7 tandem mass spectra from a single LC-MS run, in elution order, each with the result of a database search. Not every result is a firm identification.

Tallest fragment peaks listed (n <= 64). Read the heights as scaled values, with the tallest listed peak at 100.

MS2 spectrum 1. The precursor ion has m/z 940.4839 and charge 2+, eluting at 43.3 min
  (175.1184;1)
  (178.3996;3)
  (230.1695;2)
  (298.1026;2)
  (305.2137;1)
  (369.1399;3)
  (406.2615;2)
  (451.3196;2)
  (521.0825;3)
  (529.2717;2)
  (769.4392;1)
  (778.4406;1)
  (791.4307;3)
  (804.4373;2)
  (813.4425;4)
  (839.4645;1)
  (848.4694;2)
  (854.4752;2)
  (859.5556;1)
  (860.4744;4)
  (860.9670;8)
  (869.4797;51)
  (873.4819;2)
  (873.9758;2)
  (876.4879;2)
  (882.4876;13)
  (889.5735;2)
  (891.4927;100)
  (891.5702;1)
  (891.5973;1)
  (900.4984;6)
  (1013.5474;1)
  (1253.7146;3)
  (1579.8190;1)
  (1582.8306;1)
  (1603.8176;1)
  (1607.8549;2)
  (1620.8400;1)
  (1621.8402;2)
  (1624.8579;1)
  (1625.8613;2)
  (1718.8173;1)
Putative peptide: (+304.21)-TYSLGSALRPSTS(+79.97)R
Probability: 40%
Next best: (+304.21)-TYSLGSALRPS(+79.97)TSR (35%); (+304.21)-TYSLGSALRPST(+79.97)SR (10%)
Localization is not certain.
Matched peaks (top candidate): 175.1184 = y1, 305.2137 = intact tag, 406.2615 = b1, 529.2717 = y5-H3PO4, 769.4392 = b4, 804.4373 = b13-H3PO4²⁺, 869.4797 = y8-H3PO4, 891.4927 = precursor-H3PO4²⁺, 1013.5474 = y10-H3PO4, 1253.7146 = b9, 1607.8549 = b13-H3PO4

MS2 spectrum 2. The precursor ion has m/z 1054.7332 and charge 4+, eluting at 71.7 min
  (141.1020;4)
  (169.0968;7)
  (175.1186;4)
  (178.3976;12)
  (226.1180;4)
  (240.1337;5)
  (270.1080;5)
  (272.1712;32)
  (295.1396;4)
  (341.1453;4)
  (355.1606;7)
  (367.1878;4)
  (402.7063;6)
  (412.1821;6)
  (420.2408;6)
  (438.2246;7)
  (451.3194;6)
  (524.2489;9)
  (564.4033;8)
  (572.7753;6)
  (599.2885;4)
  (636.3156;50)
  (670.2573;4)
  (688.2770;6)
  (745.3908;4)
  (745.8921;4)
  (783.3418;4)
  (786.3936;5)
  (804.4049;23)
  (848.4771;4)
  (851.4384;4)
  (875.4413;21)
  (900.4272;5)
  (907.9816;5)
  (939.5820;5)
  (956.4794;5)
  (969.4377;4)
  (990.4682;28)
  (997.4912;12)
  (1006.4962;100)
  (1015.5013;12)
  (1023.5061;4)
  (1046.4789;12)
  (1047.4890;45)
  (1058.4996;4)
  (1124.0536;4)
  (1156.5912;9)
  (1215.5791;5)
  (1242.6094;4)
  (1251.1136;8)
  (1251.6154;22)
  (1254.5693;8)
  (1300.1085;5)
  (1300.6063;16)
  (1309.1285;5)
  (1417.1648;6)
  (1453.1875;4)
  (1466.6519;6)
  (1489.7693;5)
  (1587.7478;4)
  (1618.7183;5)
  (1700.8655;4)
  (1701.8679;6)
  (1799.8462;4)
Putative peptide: (+304.21)-DSEPAADGPAASEDPSATESDLPNPHVGEVSVLSSGS(+79.97)PR
Probability: 65%
Next best: (+304.21)-DSEPAADGPAASEDPSATESDLPNPHVGEVSVLSS(+79.97)GSPR (10%); (+304.21)-DSEPAADGPAASEDPSATESDLPNPHVGEVSVLS(+79.97)SGSPR (10%)
Localization is not certain.
Matched peaks (top candidate): 141.1020 = PA-CO internal, 169.0968 = PA internal, 175.1186 = y1, 226.1180 = GPA internal, 240.1337 = PAA internal, 270.1080 = DGP internal, 272.1712 = y2, 341.1453 = ADGP internal, 355.1606 = PAAD internal, 412.1821 = PAADG internal, 420.2408 = b1, 636.3156 = b3, 670.2573 = y6, 745.3908 = y15-H3PO4²⁺, 745.8921 = y15-H3PO4²⁺ 13C, 783.3418 = y7, 786.3936 = b5-H2O, 804.4049 = b5, 875.4413 = b6, 969.4377 = y9, 990.4682 = b7, 1047.4890 = b8, 1156.5912 = y12-H3PO4, 1215.5791 = b10, 1251.1136 = y25-H3PO4²⁺, 1251.6154 = y25-H3PO4²⁺ 13C, 1254.5693 = y12, 1300.1085 = y25²⁺, 1489.7693 = y15-H3PO4, 1587.7478 = y15, 1700.8655 = y17-H3PO4, 1701.8679 = y17-H3PO4 13C

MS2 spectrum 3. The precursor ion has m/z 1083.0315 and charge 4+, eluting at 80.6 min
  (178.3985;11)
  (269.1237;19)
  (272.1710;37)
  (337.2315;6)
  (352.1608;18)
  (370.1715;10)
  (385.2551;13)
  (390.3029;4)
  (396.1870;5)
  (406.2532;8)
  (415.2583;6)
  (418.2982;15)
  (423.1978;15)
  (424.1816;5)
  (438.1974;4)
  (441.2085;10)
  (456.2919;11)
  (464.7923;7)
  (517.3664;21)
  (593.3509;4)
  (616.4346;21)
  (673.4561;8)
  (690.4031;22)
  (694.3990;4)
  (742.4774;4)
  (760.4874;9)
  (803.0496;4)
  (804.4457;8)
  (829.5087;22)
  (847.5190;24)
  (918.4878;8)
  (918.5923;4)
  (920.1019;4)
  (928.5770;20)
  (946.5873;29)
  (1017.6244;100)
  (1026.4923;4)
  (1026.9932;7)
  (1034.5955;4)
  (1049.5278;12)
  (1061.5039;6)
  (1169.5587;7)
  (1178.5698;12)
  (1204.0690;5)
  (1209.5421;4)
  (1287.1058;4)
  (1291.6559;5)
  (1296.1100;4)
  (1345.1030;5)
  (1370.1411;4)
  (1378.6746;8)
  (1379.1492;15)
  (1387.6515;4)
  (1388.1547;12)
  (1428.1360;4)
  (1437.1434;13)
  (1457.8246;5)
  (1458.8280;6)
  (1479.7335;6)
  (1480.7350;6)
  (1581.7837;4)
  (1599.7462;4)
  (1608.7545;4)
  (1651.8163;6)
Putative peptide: (+304.21)-IVVGSSVAPGNTAPS(+79.97)PSSPTSPTSDATTSLEMNNPHAIPR
Probability: 30%
Next best: (+304.21)-IVVGSSVAPGNTAPSPSSPTS(+79.97)PTSDATTSLEMNNPHAIPR (30%); (+304.21)-IVVGSSVAPGNTAPSPSS(+79.97)PTSPTSDATTSLEMNNPHAIPR (25%); (+304.21)-IVVGSSVAPGNTAPSPS(+79.97)SPTSPTSDATTSLEMNNPHAIPR (5%)
Localization is not certain.
Matched peaks (top candidate): 269.1237 = PGN internal, 272.1710 = y2, 370.1715 = PGNT internal, 385.2551 = y3, 390.3029 = a1, 418.2982 = b1, 441.2085 = PGNTA internal, 456.2919 = y4, 517.3664 = b2, 593.3509 = y5, 616.4346 = b3, 673.4561 = b4, 690.4031 = y6, 742.4774 = b5-H2O, 760.4874 = b5, 804.4457 = y7, 829.5087 = b6-H2O, 847.5190 = b6, 918.4878 = y8, 918.5923 = a7, 928.5770 = b7-H2O, 946.5873 = b7, 1017.6244 = b8, 1026.4923 = y19²⁺, 1026.9932 = y19²⁺ 13C, 1049.5278 = y9, 1061.5039 = y20-NH3²⁺, 1178.5698 = y10, 1204.0690 = y23-NH3²⁺, 1291.6559 = y11, 1296.1100 = y25-NH3²⁺, 1378.6746 = y12, 1387.6515 = y27-H3PO4²⁺, 1388.1547 = y27-H3PO4²⁺ 13C, 1428.1360 = y27-NH3²⁺, 1457.8246 = b13, 1458.8280 = b13 13C, 1479.7335 = y13, 1480.7350 = y13 13C, 1651.8163 = y15

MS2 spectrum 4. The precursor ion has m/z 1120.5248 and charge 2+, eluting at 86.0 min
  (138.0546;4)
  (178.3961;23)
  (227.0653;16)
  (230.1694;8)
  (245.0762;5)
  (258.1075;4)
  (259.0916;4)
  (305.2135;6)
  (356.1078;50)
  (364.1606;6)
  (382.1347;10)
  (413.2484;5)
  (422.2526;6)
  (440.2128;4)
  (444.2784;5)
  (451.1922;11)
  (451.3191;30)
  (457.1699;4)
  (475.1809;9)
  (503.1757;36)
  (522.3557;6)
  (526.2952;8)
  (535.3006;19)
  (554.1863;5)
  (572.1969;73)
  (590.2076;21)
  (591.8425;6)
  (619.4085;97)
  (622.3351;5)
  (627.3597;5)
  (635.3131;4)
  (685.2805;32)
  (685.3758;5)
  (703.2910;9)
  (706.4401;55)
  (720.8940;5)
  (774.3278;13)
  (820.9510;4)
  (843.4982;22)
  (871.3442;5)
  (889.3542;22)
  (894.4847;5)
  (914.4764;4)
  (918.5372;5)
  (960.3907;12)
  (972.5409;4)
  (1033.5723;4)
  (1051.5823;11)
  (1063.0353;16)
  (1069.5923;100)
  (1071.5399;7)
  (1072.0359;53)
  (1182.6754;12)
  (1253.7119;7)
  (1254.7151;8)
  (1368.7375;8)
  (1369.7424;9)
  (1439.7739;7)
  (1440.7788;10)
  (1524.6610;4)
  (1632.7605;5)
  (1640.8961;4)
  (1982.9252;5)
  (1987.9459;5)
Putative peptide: (+42.01)-S(+79.97)DEFSLADALPEHSPAK(+304.21)
Probability: 98%
Elemental formula: C89[13C]7H148N21[15N]2O36P | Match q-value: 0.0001 | Residues whose order the peaks leave open: S1-L6
Matched peaks: 227.0653 = b2-H3PO4, 245.0762 = DE internal, 258.1075 = ADA internal, 305.2135 = intact tag, 356.1078 = b3-H3PO4, 364.1606 = PEH internal, 451.1922 = PEHS internal, 451.3191 = y1, 503.1757 = b4-H3PO4, 522.3557 = y2, 590.2076 = b5-H3PO4, 591.8425 = y8²⁺, 619.4085 = y3, 627.3597 = y9²⁺, 703.2910 = b6-H3PO4, 706.4401 = y4, 774.3278 = b7-H3PO4, 843.4982 = y5, 889.3542 = b8-H3PO4, 960.3907 = b9-H3PO4, 972.5409 = y6, 1051.5823 = y7-H2O, 1069.5923 = y7, 1071.5399 = precursor-H3PO4²⁺, 1182.6754 = y8, 1253.7119 = y9, 1254.7151 = y9 13C, 1368.7375 = y10, 1369.7424 = y10 13C, 1439.7739 = y11, 1440.7788 = y11 13C

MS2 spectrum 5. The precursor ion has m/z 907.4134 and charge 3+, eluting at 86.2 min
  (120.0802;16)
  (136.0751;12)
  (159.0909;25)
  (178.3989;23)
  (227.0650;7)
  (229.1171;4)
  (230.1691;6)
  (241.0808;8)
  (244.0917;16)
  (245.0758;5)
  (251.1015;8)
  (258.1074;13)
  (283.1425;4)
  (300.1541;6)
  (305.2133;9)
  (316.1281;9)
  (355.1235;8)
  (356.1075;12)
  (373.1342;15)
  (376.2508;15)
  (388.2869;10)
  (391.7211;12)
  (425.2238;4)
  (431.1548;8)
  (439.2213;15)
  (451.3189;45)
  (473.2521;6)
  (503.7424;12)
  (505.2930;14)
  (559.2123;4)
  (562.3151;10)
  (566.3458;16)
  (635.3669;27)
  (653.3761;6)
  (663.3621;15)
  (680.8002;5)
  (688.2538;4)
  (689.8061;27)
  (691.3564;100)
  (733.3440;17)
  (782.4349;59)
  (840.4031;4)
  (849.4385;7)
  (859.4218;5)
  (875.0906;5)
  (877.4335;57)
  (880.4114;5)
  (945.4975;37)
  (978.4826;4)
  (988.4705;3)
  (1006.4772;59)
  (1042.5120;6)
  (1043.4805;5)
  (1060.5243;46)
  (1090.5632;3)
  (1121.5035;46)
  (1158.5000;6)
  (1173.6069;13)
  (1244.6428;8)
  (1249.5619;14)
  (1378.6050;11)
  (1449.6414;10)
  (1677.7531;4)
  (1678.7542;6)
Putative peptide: (+304.21)-AEGEWEDQEALDYFS(+79.97)DK(+304.21)
Probability: 99%
Elemental formula: C105[13C]14H173N22[15N]4O44P | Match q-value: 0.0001 | Residues whose order the peaks leave open: none
Matched peaks: 120.0802 = Imm-F, 136.0751 = Imm-Y, 159.0909 = Imm-W, 227.0650 = ED-H2O internal, 229.1171 = LD internal, 244.0917 = DQ internal, 245.0758 = ED internal, 258.1074 = QE internal, 300.1541 = ALD internal, 305.2133 = intact tag, 316.1281 = EW internal, 355.1235 = EDQ-H2O internal, 373.1342 = EDQ internal, 376.2508 = b1, 391.7211 = y4-H3PO4²⁺, 431.1548 = WED internal, 451.3189 = y1, 473.2521 = y5-H3PO4²⁺, 505.2930 = b2, 559.2123 = WEDQ internal, 562.3151 = b3, 566.3458 = y2, 635.3669 = y3-H3PO4, 663.3621 = a4, 691.3564 = b4, 733.3440 = y3, 782.4349 = y4-H3PO4, 849.4385 = a5, 859.4218 = b5-H2O, 877.4335 = b5, 880.4114 = y4, 945.4975 = y5-H3PO4, 978.4826 = a6, 988.4705 = b6-H2O, 1006.4772 = b6, 1043.4805 = y5, 1060.5243 = y6-H3PO4, 1121.5035 = b7, 1158.5000 = y6, 1173.6069 = y7-H3PO4, 1244.6428 = y8-H3PO4, 1249.5619 = b8, 1378.6050 = b9, 1449.6414 = b10, 1677.7531 = b12, 1678.7542 = b12 13C

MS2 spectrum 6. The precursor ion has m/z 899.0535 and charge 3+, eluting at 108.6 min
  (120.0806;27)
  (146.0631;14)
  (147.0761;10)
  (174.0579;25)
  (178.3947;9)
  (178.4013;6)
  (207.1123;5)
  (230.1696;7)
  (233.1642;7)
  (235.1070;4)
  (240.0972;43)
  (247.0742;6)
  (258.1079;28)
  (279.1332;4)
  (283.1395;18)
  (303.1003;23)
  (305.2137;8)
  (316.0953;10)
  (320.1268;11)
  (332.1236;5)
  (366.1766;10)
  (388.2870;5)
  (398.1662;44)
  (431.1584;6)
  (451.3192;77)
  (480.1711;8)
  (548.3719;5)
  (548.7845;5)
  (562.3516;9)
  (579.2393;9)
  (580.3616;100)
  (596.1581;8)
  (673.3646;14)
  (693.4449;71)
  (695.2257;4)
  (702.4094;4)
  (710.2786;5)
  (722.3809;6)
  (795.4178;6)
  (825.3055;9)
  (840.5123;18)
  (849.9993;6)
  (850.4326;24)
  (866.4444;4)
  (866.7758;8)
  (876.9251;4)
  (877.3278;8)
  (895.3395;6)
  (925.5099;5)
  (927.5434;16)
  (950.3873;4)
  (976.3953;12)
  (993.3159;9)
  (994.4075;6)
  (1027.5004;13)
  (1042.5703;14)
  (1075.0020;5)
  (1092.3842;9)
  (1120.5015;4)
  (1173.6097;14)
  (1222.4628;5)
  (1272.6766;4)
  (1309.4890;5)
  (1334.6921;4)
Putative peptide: (+42.01)-MEQPGQDPTS(+79.97)DDVMDSFLEK(+304.21)
Probability: 70%
Next best: (+42.01)-MEQPGQDPT(+79.97)SDDVMDSFLEK(+304.21) (30%)
Localization is not certain.
Matched peaks (top candidate): 120.0806 = Imm-F, 146.0631 = a1, 174.0579 = b1, 207.1123 = SF-CO internal, 235.1070 = SF internal, 240.0972 = EQ-H2O internal, 247.0742 = MD internal, 258.1079 = EQ internal, 283.1395 = QPG internal, 303.1003 = b2, 305.2137 = intact tag, 398.1662 = PGQD internal, 431.1584 = b3, 451.3192 = y1, 562.3516 = y2-H2O, 580.3616 = y2, 596.1581 = PTS(+79.97)DD internal, 693.4449 = y3, 695.2257 = PTS(+79.97)DDV internal, 840.5123 = y4, 927.5434 = y5, 1042.5703 = y6, 1173.6097 = y7, 1272.6766 = y8

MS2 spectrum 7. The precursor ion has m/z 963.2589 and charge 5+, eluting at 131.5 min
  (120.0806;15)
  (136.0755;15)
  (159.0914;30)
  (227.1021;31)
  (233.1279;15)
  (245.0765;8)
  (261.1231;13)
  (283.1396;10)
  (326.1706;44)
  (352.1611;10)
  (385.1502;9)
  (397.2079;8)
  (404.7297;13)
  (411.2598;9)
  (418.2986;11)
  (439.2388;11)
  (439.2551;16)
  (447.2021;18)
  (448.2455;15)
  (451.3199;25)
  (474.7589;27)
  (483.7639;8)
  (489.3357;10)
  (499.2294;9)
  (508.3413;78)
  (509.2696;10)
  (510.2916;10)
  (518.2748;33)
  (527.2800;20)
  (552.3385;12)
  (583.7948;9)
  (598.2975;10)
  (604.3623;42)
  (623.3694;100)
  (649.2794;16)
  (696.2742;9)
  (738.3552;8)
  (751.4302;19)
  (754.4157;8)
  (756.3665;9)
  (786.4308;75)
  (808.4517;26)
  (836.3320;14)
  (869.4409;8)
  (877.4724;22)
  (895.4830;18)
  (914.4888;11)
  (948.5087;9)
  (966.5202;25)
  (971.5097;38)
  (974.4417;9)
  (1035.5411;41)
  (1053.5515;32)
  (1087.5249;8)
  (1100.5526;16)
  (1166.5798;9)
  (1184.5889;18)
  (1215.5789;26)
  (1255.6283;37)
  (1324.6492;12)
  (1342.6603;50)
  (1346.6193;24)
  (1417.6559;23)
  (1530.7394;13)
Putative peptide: (+304.21)-LADFGSASMASPANSFVGT(+79.97)PYWMAPEVILAMDEGQYDGK(+304.21)
Probability: 55%
Next best: (+304.21)-LADFGSASMASPANS(+79.97)FVGTPYWMAPEVILAMDEGQYDGK(+304.21) (40%)
Localization is not certain.
Matched peaks (top candidate): 120.0806 = Imm-F, 136.0755 = Imm-Y, 159.0914 = Imm-W, 227.1021 = PE internal, 233.1279 = PY-CO internal, 245.0765 = DE internal, 261.1231 = PY internal, 283.1396 = PAN internal, 326.1706 = PEV internal, 397.2079 = APEV internal, 418.2986 = b1, 439.2551 = PEVI internal, 447.2021 = PYW internal, 451.3199 = y1, 489.3357 = b2, 508.3413 = y2, 552.3385 = PEVIL internal, 604.3623 = b3, 623.3694 = y3, 649.2794 = PYWMA internal, 751.4302 = b4, 786.4308 = y4, 808.4517 = b5, 877.4724 = b6-H2O, 895.4830 = b6, 914.4888 = y5, 948.5087 = b7-H2O, 966.5202 = b7, 971.5097 = y6, 1035.5411 = b8-H2O, 1053.5515 = b8, 1100.5526 = y7, 1166.5798 = b9-H2O, 1184.5889 = b9, 1215.5789 = y8, 1255.6283 = b10, 1324.6492 = b11-H2O, 1342.6603 = b11, 1346.6193 = y9, 1417.6559 = y10, 1530.7394 = y11

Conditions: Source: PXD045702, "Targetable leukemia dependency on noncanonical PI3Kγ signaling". The material is from Homo sapiens. Recorded for this sample: extract: phosphopeptide enrichment (Fe-NTA). Enzymatic digestion was performed using trypsin. Spectra were acquired by HCD fragmentation; the instrument was Orbitrap Fusion Lumos.